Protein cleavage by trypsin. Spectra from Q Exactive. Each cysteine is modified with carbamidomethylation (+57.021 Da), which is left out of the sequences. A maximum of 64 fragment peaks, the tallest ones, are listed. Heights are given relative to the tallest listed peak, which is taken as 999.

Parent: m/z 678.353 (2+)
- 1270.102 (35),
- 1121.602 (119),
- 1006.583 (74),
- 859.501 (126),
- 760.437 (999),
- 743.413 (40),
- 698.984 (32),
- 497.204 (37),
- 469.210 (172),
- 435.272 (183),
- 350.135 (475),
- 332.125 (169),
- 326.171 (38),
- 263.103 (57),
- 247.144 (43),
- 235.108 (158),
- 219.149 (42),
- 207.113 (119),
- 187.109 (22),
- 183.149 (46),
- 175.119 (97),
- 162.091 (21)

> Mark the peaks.
175.119,y1 +R
435.272,y3 +FL
760.437,y6 +PID
859.501,y7 +V
1006.583,y8 +F
1121.602,y9 +D
235.108,b2 +FS
350.135,b3 +D
497.204,b4 +F
743.413,y6-17
332.125,b3-18
207.113,a2
469.210,a4
219.149,FV-28 internal
247.144,FV internal
263.103,DF internal
326.171,PID internal

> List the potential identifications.
FSDFVPIDFLR (99%)